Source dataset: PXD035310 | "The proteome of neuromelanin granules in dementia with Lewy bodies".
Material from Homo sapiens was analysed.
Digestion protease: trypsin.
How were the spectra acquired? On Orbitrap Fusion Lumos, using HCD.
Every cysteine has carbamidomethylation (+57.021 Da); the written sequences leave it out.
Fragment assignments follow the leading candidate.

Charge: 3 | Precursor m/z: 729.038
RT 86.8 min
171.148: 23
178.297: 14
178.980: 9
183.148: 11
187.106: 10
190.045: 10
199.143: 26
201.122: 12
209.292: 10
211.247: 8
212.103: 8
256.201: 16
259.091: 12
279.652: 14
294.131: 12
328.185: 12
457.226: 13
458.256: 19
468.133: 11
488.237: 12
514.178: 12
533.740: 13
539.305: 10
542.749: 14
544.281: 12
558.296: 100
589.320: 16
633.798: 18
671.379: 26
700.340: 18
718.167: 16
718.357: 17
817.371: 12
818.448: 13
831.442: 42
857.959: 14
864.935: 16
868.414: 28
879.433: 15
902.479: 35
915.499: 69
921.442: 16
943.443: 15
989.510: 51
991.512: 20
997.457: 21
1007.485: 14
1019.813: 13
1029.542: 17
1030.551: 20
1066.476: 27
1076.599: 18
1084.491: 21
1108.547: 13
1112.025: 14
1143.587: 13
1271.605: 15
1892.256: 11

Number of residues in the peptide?
Number of residues: 20.

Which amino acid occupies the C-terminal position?
R, arginine.

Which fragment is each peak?
y5	558.30
y5++	279.65
y6	671.38
y7	818.45
y8	915.50
y8++	458.26
y9	1029.54
y10	1143.59
y16++	864.94
b2	199.14
b3	328.19
b4	457.23
b9	943.44
b8-H2O	868.41
a2	171.15
y9 M+1	1030.55

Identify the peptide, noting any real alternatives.
VVEEPNAFGVNNPFLPQASR, 0.99

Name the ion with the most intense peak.
The ion y5 gives the peak at m/z 558.296; it corresponds to the last 5 residues (PQASR), charge 1+.

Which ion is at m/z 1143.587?
Peak m/z 1143.587 -> y10: the last 10 residues (NNPFLPQASR), charge 1+.

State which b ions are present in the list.
b2, b3, b4 and b9.